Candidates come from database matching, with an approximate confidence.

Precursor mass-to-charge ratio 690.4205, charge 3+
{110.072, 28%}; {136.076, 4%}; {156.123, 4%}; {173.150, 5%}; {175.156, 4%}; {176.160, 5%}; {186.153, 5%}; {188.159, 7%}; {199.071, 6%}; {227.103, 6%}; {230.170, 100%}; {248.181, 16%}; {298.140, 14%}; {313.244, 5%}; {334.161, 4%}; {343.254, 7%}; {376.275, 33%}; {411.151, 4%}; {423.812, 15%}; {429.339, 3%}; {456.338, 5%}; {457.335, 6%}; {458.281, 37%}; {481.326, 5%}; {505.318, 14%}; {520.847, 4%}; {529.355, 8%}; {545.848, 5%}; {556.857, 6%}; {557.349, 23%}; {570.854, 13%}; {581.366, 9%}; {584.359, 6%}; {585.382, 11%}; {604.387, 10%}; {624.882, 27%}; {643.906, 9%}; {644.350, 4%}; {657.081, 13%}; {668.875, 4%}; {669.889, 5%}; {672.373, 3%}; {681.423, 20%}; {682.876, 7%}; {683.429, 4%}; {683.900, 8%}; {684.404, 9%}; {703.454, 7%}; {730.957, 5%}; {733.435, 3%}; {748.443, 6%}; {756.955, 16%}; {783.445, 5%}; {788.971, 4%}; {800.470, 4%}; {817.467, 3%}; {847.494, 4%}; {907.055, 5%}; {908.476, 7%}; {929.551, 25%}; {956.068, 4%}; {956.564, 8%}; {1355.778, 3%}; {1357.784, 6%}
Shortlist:
1. [TMT6plex]-K[Succinyl]VPEK[TMT6plex]PEVVEK[TMT6plex]	90%
Chemical formula: C86[13C]12H164N17[15N]3O27
Calculated mass: 2068.2388 Da
Matched intensity: 51%
Bond coverage: 8 of 10
What each peak is: 230.170 = cleaved tag, 376.275 = y1, 458.281 = b1, 505.318 = y2, 529.355 = a2, 557.349 = b2, 570.854 = b5^2+, 584.359 = internal PEK[TMT6plex], 604.387 = y3, 643.906 = y7^2+, 683.429 = internal VPEK[TMT6plex], 683.900 = b7^2+, 684.404 = b7^2+ isotope, 703.454 = y4, 733.435 = b8^2+, 748.443 = y9-NH3^2+, 756.955 = y9^2+, 783.445 = b4, 847.494 = b10^2+, 929.551 = y6

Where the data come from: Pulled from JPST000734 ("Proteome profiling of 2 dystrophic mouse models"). Organism(s): Mus musculus. Recorded for this sample: strain: C57BL/6 background; material: tibialis anterior muscle; health: mixed: healthy and Duchenne muscular dystrophy models; multiplexed genotypes: wild type, mdx, mdx52 (3 mice each); fraction: IEF fraction 51. enzyme=trypsin. Acquisition: HCD on Q Exactive.